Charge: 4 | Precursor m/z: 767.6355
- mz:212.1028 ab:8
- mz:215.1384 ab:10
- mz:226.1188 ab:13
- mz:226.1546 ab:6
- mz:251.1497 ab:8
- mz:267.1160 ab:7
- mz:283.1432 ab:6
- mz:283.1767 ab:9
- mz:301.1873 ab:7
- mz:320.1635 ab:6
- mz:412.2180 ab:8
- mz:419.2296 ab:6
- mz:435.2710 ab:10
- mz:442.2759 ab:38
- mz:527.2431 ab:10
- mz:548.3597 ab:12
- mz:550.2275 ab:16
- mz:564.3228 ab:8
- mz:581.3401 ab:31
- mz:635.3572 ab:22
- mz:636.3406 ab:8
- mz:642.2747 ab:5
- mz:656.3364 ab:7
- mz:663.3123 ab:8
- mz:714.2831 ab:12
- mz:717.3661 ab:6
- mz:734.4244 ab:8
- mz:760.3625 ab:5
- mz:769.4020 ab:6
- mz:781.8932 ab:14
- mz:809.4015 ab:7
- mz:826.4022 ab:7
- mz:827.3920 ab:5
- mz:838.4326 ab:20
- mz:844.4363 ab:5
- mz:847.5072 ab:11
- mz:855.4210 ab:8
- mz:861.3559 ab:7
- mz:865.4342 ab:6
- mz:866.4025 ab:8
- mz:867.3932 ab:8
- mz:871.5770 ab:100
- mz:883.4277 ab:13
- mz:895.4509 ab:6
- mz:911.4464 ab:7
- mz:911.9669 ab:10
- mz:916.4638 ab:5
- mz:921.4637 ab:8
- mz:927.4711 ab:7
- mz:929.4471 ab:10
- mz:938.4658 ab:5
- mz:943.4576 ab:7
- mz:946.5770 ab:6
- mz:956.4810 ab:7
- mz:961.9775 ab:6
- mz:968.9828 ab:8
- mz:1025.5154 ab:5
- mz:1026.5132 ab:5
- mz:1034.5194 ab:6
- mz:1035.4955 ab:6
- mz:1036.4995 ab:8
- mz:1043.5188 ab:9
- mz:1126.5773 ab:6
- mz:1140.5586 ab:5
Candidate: ITAFVPNDGCLNFIEENDEVLVAGFGRK
How sure: high
Mods: none
Elemental formula: C137H211N35O43S
Calculated monoisotopic mass: 3066.5121 Da
Explained intensity: 21%
Backbone bonds with an ion: 12 of 27
Protein: Small ribosomal subunit protein uS12 (Rps23, P62267)
Precursor neutral mass: 3066.513 Da
Residues whose order the peaks leave open: I1-T2, A3-C10, E16-E19, G24-K28
Peak annotations:
b2 215.1384
y8^3 283.1767
int(TAFV) 419.2296
y5 564.3228
y6 635.3572
y13^2 717.3661
y7 734.4244
y14^2 781.8932
y15^2 838.4326
y8 847.5072
y16^2 911.9669
y9 946.5770
y17^2 968.9828
y18^2 1025.5154

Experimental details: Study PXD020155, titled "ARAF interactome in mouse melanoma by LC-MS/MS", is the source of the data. Organism(s): Mus musculus. Sample conditions: strain: NRAS-mutated mouse melanoma cells; material: cultured melanoma cells; medium: HAM F-12 with 10% fetal bovine serum; extract: anti-ARAF immunoprecipitation, on-bead tryptic digest. Enzyme: trypsin. Acquisition details: instrument Q Exactive HF-X, fragmentation HCD.